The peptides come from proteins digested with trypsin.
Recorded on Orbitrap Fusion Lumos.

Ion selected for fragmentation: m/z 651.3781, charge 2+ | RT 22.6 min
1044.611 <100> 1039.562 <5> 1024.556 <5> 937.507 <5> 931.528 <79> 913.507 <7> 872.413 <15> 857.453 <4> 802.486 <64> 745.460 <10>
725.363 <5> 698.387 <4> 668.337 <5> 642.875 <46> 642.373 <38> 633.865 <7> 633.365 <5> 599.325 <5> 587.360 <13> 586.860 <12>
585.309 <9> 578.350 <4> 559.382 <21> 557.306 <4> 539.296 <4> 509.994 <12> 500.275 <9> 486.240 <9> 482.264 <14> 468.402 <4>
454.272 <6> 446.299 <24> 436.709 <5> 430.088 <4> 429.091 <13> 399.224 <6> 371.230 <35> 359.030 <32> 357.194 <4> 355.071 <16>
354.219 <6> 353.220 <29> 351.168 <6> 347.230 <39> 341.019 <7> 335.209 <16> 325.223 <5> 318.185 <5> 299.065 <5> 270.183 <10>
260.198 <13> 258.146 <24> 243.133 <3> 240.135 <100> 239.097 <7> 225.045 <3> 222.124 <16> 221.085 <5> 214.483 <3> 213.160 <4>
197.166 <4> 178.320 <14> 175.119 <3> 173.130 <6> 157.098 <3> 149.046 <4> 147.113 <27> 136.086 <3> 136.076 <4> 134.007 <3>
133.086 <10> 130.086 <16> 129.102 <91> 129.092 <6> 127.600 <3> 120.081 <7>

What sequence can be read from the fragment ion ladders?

The precursor ion at m/z 651.3781 carries charge 2+, so its neutral mass is 1300.742 Da.

y series from the C-terminal end, starting value H2O + H+ (19.018):
y1 147.113: +128.095 = K
y2 260.198: +113.085 = L/I
y3 347.230: +87.032 = S
y4 446.299: +99.069 = V
y5 559.382: +113.083 = L/I
y6 745.460: +186.078 = W
y7 802.486: +57.026 = G
y8 931.528: +129.042 = E
y9 1044.611: +113.083 = L/I
Beyond the last y ion, up to the whole peptide (MH+): 257.14 = a mass that would fit E + K, or R + T

Starting from a proton (1.007), the b series reads from the N-terminus:
b2 258.146: +257.139 = a mass that would fit E + K, or R + T
b3 371.230: +113.084 = L/I
b4 500.275: +129.045 = E

Partial sequence: {257.139}LEGWLVSLK. L is written for L/I.

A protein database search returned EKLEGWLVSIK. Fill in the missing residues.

EK accounts for the 257.139 gap (calc. 257.138).
Peptide mass: 1300.739 Da (calculated).

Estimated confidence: 0.99
Peaks accounted for: y9+ at 1044.61, b2-H2O+ at 240.14, y1-H2O+ at 129.10, y8+ at 931.53, y7+ at 802.49, parent-NH3++ at 642.88, y3+ at 347.23, parent-H2O++ at 642.37, b3+ at 371.23, b3-H2O+ at 353.22, y1+ at 147.11, y4+ at 446.30, b2+ at 258.15, y5+ at 559.38, y1-NH3+ at 130.09, b4-H2O+ at 482.26, y2+ at 260.20, y10++ isotope at 587.36, y10++ at 586.86, y6+ at 745.46, b4+ at 500.28, int LEGW at 486.24, y8-H2O+ at 913.51, b8-H2O+ at 937.51, b9-H2O+ at 1024.56, b6-H2O+ at 725.36, y10-NH3++ at 578.35, int GWL at 357.19, int LV at 213.16, int LE at 243.13